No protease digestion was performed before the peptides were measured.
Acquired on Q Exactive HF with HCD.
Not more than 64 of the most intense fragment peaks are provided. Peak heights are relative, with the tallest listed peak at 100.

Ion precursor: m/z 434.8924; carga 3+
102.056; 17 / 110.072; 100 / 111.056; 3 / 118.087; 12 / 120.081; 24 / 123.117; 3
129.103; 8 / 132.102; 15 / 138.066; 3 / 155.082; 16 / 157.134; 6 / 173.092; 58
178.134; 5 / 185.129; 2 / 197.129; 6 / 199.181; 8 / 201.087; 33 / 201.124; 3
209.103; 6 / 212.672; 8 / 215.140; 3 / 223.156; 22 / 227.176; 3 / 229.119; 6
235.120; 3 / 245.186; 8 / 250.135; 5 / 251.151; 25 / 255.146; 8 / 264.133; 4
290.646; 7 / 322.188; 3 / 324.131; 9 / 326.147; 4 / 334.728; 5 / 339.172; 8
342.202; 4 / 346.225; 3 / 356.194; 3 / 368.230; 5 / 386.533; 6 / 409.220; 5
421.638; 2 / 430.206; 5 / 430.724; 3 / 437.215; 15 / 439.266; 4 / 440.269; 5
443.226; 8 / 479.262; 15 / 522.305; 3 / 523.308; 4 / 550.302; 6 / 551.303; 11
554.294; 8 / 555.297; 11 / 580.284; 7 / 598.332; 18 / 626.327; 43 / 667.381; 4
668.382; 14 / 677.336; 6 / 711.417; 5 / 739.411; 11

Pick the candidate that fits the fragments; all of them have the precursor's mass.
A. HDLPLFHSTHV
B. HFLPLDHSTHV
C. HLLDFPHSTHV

Best fit: C
Count of matched b and y ions: 7 for A, 7 for B and 12 for C.

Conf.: 99%
Peaks accounted for:
  118.087 y1
  255.146 y2
  356.194 y3
  443.226 y4
  580.284 y5
  290.646 y5(2+)
  677.336 y6
  339.172 y6(2+)
  251.151 b2
  479.262 b4
  626.327 b5
  430.724 b7(2+)
  346.225 b3-18
  223.156 a2
  598.332 a5
  199.181 internal-LL-28
  201.124 internal-LD-28
  227.176 internal-LL
  229.119 internal-LD
  235.120 internal-PH
  326.147 internal-HST
  342.202 internal-LLD
  110.072 Imm-H
  120.081 Imm-F